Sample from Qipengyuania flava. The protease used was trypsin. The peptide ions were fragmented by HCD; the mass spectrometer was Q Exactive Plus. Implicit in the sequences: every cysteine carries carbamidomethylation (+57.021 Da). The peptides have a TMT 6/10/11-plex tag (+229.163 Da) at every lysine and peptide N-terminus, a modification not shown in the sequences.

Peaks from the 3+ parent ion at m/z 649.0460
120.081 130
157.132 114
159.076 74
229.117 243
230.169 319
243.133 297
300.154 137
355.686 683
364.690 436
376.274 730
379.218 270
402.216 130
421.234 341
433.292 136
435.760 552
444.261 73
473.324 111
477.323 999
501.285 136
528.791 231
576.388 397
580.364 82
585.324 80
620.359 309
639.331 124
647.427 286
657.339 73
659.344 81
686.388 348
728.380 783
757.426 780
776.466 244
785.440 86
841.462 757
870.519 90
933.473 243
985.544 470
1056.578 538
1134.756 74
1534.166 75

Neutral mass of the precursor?
The value is 1944.116 Da, the product of (m/z − 1.00728) and 3.

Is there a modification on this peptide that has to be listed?
No, there is none to report.

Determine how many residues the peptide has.
Number of residues: 14.

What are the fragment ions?
376.274	y1
477.323	y2
576.388	y3
647.427	y4
776.466	y5
686.388	b4
757.426	b5
870.519	b6
985.544	b7
1056.578	b8
229.117	int. VE
243.133	int. IE
300.154	int. VEA
230.169	tag ion

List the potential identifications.
* IDVEAIDAIEAVTK 0.99